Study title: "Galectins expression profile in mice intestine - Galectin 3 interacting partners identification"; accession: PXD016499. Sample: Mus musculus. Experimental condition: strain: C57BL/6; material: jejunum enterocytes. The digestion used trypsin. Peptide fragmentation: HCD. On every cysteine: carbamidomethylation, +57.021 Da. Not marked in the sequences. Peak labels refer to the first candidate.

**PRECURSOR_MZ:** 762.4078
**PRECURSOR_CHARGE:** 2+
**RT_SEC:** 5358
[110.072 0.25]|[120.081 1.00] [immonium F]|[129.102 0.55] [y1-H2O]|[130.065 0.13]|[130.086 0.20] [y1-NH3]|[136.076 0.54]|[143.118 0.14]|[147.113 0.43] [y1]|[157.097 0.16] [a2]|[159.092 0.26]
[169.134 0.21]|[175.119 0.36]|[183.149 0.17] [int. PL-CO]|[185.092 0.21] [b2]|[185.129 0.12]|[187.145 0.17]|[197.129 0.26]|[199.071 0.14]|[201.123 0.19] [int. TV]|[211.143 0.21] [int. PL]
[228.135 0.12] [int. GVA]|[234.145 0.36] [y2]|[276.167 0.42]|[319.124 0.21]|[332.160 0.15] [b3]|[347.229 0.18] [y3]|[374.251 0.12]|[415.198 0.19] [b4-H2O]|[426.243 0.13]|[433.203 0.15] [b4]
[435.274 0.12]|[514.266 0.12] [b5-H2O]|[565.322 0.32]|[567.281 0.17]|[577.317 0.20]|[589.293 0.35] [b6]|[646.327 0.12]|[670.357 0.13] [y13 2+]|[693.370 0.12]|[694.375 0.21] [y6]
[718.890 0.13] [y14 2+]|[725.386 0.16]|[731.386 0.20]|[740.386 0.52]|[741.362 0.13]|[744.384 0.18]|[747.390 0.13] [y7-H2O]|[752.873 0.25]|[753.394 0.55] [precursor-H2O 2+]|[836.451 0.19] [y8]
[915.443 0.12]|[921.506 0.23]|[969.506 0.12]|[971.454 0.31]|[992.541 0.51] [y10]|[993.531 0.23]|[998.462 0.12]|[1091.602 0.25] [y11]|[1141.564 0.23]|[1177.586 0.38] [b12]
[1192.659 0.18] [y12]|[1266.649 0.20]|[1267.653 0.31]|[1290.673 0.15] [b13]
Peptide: SPFTVGVAAPLDLSK + a sodium ion in place of a proton (+21.982 Da) (site open) - 90%
Source protein: Filamin-B (Flnb, Q80X90) | Location: 932-946 | Protein's organism: Mus musculus | Observed mass: 1522.801 Da